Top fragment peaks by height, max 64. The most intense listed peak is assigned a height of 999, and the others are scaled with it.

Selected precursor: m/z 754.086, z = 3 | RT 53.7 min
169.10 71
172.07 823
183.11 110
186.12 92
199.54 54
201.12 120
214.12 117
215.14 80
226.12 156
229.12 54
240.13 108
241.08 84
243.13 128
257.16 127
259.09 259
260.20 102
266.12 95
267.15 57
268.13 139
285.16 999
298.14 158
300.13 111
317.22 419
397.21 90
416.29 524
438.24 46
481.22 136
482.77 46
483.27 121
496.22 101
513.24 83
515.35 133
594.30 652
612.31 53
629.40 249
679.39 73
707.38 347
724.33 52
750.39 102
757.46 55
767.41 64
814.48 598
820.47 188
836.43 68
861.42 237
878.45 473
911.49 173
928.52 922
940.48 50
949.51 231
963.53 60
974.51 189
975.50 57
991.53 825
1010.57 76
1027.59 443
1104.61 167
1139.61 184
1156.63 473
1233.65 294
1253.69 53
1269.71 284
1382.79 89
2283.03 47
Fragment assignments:
y2+	260.20
y3+	317.22
y4+	416.29
y5+	515.35
y6+	629.40
y7+	757.46
y8+	814.48
y9+	928.52
y10+	1027.59
y11+	1156.63
y12+	1269.71
y13+	1382.79
b2+	172.07
b3+	285.16
b7+	750.39
b8+	878.45
b9+	991.53
b10+	1104.61
b11+	1233.65
y9-NH3+	911.49
y10-NH3+	1010.57
y11-NH3+	1139.61
b3-H2O+	267.15
b3-NH3+	268.13
b8-NH3+	861.42
a3+	257.16
a9+	963.53
internal VN-CO	186.12
internal EV-CO	201.12
internal VN	214.12
internal LT	215.14
internal EV	229.12
internal IE	243.13
internal HQ	266.12
internal NGQ	300.13
internal TNHQ	481.22
What it could be:
1. NGILTNHQIIEVNGQNVVGLK - very high, 99%
PTMs: none; Chemical formula: C98H166N30O31; Share of listed intensity explained: 73%; Bond coverage: 15 of 20; Protein's organism: Schistosoma mansoni; Observed mass: 2259.236 Da

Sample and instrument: The material is from Schistosoma mansoni. Sample conditions: material: esophageal fragment; time: adult, 45 days after mouse infection. Digestion: trypsin.